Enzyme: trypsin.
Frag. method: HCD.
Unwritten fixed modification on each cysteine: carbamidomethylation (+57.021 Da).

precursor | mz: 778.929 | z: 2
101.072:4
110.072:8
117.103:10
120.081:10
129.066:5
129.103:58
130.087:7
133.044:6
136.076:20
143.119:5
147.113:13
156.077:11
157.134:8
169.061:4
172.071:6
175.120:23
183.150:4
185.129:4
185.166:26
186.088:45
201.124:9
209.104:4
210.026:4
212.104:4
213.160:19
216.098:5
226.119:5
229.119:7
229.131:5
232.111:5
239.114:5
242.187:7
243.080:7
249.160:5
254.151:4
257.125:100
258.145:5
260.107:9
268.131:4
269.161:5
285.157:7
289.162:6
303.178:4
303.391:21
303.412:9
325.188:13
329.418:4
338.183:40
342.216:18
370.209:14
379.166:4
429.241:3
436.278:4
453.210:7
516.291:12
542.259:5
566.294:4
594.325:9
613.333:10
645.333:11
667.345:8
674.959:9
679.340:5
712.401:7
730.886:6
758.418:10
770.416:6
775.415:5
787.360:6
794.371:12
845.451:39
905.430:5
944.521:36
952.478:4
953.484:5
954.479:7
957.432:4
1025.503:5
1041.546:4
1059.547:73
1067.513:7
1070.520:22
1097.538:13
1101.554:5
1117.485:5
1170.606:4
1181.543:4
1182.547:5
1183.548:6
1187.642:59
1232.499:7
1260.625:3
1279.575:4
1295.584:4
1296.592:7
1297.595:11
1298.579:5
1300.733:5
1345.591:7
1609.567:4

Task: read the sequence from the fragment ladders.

From precursor m/z 778.929 and charge 2+, the neutral mass comes to 1555.843 Da.

Beginning at water plus a proton (19.018), read the y ions from the C-terminus:
y1 175.120: +156.102 = R
y2 289.162: +114.042 = N
y4 516.291: +227.129 = possibly A + R, or L/I + N, or Q + V
y5 645.333: +129.042 = E
y6 758.418: +113.085 = L/I
y7 845.451: +87.033 = S
y8 944.521: +99.070 = V
y9 1059.547: +115.026 = D
y10 1187.642: +128.095 = K
y11 1300.733: +113.091 = L/I
Subtract the last y ion from the whole peptide (MH+): 256.12 = maybe Q + Q

The b series goes from the N-terminus, and its starting value is a proton (1.007):
b2 186.088: +185.081 = possibly A + N, or G + Q
b3 257.125: +71.037 = A
b4 370.209: +113.084 = L/I
b6 613.333: +243.124 = possibly D + K, or R + S
b7 712.401: +99.068 = V

These singly charged ions give only part of the sequence: <gap 185.081>ALKDVSLE<gap 227.129>NR. Read L as L or I.

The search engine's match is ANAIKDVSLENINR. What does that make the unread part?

AN accounts for the 185.081 gap (calc. 185.080).
NI accounts for the 227.129 gap (calc. 227.127).
Calculated mass 1555.832 Da; observed 1555.843 Da.

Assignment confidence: 0.99
Annotated peaks: 157.134 (int AI-CO), 169.061 (b2-NH3), 175.120 (y1), 185.129 (int AI), 186.088 (b2), 201.124 (int SL), 229.131 (a3), 239.114 (b3-H2O), 242.187 (int IK), 257.125 (b3), 289.162 (y2), 342.216 (a4), 370.209 (b4), 516.291 (y4), 594.325 (y10^2), 613.333 (b6), 645.333 (y5), 712.401 (b7), 758.418 (y6), 770.416 (p-NH3^2), 845.451 (y7), 944.521 (y8), 1059.547 (y9), 1170.606 (y10-NH3), 1187.642 (y10), 1300.733 (y11)